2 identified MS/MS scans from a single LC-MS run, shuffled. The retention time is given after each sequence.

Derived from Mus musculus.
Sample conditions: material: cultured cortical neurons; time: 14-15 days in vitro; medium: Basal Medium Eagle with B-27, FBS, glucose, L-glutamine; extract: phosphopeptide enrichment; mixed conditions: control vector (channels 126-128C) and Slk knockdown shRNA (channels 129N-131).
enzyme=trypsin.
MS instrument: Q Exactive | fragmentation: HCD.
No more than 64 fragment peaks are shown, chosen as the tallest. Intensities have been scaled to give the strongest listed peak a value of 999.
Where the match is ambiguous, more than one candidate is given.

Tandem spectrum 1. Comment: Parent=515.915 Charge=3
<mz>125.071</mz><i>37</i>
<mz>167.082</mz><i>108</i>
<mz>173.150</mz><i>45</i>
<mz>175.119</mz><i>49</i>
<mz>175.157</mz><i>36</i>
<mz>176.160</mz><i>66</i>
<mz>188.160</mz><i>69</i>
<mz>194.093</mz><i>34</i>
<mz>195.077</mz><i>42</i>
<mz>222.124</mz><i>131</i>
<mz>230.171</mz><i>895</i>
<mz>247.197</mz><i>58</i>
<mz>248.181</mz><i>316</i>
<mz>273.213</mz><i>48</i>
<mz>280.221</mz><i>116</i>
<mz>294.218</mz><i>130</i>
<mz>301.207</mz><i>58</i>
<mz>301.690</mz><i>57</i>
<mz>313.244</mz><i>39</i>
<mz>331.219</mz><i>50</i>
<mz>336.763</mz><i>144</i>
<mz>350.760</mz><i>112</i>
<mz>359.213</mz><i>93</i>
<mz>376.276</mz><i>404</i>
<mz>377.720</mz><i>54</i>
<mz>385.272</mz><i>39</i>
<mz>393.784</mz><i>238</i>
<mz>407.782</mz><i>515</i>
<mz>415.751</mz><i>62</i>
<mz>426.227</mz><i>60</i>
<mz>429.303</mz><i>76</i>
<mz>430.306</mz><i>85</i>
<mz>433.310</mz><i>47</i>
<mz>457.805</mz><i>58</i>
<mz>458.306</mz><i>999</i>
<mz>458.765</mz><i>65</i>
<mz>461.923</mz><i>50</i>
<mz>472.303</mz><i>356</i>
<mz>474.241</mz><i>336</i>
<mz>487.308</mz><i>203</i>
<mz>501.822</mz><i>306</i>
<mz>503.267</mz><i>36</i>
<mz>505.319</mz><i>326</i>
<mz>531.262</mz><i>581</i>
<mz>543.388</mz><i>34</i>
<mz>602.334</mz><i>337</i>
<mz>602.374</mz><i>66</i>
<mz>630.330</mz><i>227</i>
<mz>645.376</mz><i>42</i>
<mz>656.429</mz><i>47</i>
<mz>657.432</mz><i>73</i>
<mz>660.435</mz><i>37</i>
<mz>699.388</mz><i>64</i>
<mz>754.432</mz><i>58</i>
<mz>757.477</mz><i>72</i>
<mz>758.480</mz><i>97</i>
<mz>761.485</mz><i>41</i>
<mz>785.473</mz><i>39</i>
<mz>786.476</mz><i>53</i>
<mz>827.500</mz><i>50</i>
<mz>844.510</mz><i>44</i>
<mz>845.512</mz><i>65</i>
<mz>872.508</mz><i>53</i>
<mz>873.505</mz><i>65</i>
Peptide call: [TMT6plex]-EDGVM[Oxidation]S[Phospho]PEK[TMT6plex]
Confidence: 99%
Marked peaks: 230.171 = cleaved tag, 301.690 = y3++, 331.219 = a1+, 359.213 = b1+, 376.276 = y1+, 474.241 = b2+, 487.308 = y2-H2O+, 503.267 = a3+, 505.319 = y2+, 531.262 = b3+, 602.334 = a4+, 602.374 = y3+, 630.330 = b4+
RT (min): 68.1

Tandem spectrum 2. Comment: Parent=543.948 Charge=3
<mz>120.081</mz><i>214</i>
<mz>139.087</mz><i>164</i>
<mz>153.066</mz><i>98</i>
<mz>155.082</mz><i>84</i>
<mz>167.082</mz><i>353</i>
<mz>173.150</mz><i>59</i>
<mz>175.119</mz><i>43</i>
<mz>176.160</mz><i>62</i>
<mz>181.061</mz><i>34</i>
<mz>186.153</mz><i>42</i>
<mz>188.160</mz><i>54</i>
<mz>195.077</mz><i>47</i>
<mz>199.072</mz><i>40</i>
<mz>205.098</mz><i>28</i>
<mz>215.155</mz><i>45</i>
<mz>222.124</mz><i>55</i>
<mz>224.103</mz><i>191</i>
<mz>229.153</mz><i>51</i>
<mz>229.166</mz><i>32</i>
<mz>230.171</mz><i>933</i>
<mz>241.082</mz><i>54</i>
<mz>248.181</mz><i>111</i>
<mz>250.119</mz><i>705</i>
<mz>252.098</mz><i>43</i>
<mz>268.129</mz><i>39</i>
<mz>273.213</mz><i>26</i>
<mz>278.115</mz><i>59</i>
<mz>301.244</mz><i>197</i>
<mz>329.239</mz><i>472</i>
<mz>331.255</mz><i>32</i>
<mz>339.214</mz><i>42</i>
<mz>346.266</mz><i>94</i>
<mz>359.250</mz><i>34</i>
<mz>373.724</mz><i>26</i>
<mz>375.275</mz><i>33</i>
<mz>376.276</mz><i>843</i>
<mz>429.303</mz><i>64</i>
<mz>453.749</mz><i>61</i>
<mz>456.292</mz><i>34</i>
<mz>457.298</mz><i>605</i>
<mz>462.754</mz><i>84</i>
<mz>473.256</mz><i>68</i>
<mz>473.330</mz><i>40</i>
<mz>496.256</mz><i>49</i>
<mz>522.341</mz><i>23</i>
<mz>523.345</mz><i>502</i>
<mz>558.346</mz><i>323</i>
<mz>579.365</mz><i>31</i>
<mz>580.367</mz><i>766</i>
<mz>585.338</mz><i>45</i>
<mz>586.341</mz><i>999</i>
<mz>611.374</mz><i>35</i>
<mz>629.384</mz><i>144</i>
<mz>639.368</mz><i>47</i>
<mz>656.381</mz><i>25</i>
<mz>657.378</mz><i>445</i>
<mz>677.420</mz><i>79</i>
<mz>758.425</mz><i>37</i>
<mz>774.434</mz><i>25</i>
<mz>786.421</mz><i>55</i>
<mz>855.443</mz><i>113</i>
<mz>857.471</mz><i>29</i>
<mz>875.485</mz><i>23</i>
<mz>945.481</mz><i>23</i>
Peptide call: [TMT6plex]-VQEAES[Phospho]PGFK[TMT6plex]
Confidence: 99%
Marked peaks: 120.081 = immonium F, 155.082 = int PG, 205.098 = int GF, 230.171 = cleaved tag, 301.244 = a1+, 329.239 = b1+, 339.214 = y4++, 359.250 = y1-NH3+, 373.724 = y5-H3PO4++, 376.276 = y1+, 429.303 = a2+, 457.298 = b2+, 523.345 = y2+, 558.346 = a3+, 580.367 = y3+, 586.341 = b3+, 629.384 = a4+, 639.368 = b4-H2O+, 657.378 = b4+, 677.420 = y4+, 758.425 = a5+, 786.421 = b5+, 855.443 = b6-H3PO4+, 875.485 = y6-H3PO4+
RT (min): 85.7